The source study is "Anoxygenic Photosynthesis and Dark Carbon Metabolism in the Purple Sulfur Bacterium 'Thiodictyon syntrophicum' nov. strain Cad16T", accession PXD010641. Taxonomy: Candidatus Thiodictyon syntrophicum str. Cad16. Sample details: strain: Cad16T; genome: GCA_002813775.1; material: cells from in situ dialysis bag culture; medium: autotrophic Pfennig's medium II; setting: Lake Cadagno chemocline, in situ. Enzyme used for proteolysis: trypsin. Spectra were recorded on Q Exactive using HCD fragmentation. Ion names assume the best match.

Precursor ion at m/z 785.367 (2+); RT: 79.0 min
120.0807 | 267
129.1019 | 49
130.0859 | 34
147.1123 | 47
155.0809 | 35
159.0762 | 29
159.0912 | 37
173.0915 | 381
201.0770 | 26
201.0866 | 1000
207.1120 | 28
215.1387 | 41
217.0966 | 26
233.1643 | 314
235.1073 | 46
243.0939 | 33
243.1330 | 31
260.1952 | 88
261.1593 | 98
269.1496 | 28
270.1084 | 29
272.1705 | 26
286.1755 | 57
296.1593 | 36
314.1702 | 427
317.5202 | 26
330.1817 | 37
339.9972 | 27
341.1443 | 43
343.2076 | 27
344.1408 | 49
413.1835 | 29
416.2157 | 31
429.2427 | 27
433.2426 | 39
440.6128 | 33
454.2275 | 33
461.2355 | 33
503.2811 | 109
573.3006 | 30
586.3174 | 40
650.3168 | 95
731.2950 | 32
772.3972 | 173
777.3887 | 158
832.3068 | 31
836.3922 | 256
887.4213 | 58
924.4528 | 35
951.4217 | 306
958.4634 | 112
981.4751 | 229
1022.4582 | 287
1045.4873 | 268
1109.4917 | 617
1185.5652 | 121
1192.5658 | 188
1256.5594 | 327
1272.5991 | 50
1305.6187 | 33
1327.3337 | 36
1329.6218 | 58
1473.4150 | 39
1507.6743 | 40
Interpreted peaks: 147.1123 = y1 +K; 260.1952 = y2 +L; 503.2811 = y4 +NE; 650.3168 = y5 +M(+15.99); 836.3922 = y6 +W; 951.4217 = y7 +D; 1022.4582 = y8 +A; 1109.4917 = y9 +S; 1256.5594 = y10 +F; 201.0866 = b2 +AE; 314.1702 = b3 +L; 461.2355 = b4 +F; 129.1019 = y1-H2O; 130.0859 = y1-NH3; 586.3174 = y5-CH4SO; 772.3972 = y6-CH4SO; 887.4213 = y7-CH4SO; 958.4634 = y8-CH4SO; 1045.4873 = y9-CH4SO; 1192.5658 = y10-CH4SO; 296.1593 = b3-H2O; 173.0915 = a2; 286.1755 = a3; 433.2426 = a4; 159.0762 = internal SA; 207.1120 = internal FS-CO; 215.1387 = internal EL-CO; 217.0966 = internal FS-H2O; 233.1643 = internal LF-CO; 235.1073 = internal FS; 243.1330 = internal EL; 261.1593 = internal LF; 120.0807 = imm(F); 159.0912 = imm(W)
Candidates:
* AELFSADWM(+15.99)NELK [0.99]
Mods: oxidation on M9 | Elemental formula: C70H104N16O23S | Monoisotopic mass: 1568.7181 Da | Explained intensity: 81% | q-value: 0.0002 | Protein's organism: Candidatus Thiodictyon | Precursor neutral mass: 1568.719 Da | Order not shown by the fragments: A1-E2, N10-E11
Further peaks fit a co-eluting peptide: AGLGSGFGFGFTEAPR, 2+, precursor 785.89. Ions: 272.1705 = y2; 343.2076 = y3; 573.3006 = y5; 777.3887 = y7; 924.4528 = y8; 981.4751 = y9; 1185.5652 = y11; 1272.5991 = y12; 1329.6218 = y13